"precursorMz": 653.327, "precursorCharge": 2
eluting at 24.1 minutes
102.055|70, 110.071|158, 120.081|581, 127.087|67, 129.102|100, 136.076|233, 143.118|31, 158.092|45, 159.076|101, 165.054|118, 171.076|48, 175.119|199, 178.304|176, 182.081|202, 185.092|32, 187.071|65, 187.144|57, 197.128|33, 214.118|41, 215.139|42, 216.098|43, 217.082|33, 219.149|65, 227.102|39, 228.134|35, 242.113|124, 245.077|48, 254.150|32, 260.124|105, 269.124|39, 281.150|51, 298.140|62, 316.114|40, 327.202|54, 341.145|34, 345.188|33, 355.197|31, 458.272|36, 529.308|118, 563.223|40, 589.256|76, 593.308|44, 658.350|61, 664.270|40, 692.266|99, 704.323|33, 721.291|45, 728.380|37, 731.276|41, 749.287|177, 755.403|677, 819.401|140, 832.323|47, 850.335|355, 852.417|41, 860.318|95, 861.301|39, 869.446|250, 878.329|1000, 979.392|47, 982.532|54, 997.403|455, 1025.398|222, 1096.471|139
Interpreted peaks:
| m/z | ion |
|---|---|
| 175.119 | y1 +R |
| 593.308 | y5 |
| 819.401 | y7 +PE |
| 159.076 | b2 +TG |
| 260.124 | b3 +T |
| 158.092 | y1-NH3 |
| 345.188 | y3-CH4SO |
| 458.272 | y4-CH4SO |
| 529.308 | y5-CH4SO |
| 658.350 | y6-CH4SO |
| 755.403 | y7-CH4SO |
| 869.446 | y8-CH4SO |
| 982.532 | y9-CH4SO |
| 242.113 | b3-H2O |
| 355.197 | b4-H2O |
| 102.055 | immonium E |
Call: TGTLNPEALSM[+15.9949]R
Match confidence: strong
Modified residues: oxidation on M11
Chemical formula: C53H92N16O20S
Theoretical neutral mass: 1304.6395 Da
Explained intensity: 27%
Bond coverage: 5 of 11
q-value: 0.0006
Precursor neutral mass: 1304.639 Da
Residues the ladder does not order: T1-G2, L4-N5, P6-E7, A8-M11

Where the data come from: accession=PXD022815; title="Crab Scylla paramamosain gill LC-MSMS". Sample organism: Scylla paramamosain. Protease for the digest: trypsin. These are HCD spectra acquired on Orbitrap Fusion Lumos.